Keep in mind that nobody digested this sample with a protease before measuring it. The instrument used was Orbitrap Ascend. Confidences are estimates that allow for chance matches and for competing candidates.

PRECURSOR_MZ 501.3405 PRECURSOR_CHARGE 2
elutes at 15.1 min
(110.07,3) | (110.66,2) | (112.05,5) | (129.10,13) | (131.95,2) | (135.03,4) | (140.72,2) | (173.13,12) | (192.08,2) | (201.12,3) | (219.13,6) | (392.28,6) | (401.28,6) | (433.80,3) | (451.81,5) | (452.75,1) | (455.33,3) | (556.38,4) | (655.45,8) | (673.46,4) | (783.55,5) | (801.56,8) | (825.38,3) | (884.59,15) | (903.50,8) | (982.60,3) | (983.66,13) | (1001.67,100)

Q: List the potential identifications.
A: TVKKVVKTV, probability 0.99

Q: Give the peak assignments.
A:
  1001.67 p
  884.59 b8
  173.13 a2
  801.56 y7
  655.45 b6
  219.13 y2
  401.28 y7(2+)
  392.28 b7(2+)
  783.55 b7
  673.46 y6
  556.38 b5
  455.33 VKKV internal
  201.12 b2
  433.80 b8-18(2+)